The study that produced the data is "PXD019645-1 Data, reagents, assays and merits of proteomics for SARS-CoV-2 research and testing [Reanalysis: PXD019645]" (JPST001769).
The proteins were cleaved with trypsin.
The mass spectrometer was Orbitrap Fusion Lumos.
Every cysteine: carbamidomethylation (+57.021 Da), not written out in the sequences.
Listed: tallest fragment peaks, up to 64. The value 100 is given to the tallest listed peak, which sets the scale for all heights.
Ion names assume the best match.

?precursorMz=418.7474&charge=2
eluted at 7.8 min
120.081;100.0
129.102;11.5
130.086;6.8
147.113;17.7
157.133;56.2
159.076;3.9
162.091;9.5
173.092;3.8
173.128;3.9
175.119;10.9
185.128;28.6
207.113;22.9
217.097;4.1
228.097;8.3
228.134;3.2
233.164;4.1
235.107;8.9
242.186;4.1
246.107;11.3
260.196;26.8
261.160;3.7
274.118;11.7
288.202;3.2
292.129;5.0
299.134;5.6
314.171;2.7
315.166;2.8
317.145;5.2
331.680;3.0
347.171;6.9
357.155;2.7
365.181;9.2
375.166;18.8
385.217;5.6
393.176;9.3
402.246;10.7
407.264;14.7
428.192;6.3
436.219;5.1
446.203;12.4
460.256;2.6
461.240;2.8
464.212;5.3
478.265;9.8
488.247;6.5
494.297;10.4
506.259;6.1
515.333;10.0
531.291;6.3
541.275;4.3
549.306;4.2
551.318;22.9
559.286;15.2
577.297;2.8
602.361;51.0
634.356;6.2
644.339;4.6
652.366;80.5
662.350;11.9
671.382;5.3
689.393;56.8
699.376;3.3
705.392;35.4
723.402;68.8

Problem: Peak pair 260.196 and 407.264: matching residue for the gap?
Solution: The residue mass of phenylalanine (F) is 147.068, which matches the gap of 147.068.

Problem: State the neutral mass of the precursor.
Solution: 835.480 Da, calculated as (m/z − 1.00728) × 2.

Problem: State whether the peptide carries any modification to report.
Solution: No modification to report.

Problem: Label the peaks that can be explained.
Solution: 120.081 [imm(F)], 129.102 [y1-H2O], 130.086 [y1-NH3], 147.113 [y1], 157.133 [a2], 159.076 [int TG], 173.092 [int AT], 185.128 [b2], 207.113 [int SF-CO], 217.097 [int SF-H2O], 228.097 [int TGS-H2O], 233.164 [int FL-CO], 235.107 [int SF], 242.186 [y2-H2O], 246.107 [int TGS], 260.196 [y2], 261.160 [int FL], 274.118 [int GSF-H2O], 292.129 [int GSF], 317.145 [int ATGS], 393.176 [int TGSF], 407.264 [y3], 494.297 [y4], 549.306 [a6], 551.318 [y5], 559.286 [b6-H2O], 577.297 [b6], 634.356 [y6-H2O], 652.366 [y6], 705.392 [y7-H2O], 723.402 [y7]

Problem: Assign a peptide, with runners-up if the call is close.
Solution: IATGSFLK
P(correct): 99%
Also possible: none close

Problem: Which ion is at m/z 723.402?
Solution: The ion at m/z 723.402 is y7, corresponding to the last 7 residues (ATGSFLK), charge 1+.

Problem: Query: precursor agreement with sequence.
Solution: Theoretical m/z = 418.7475, thus error = -0.1 ppm.

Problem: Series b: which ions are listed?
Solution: b2 and b6.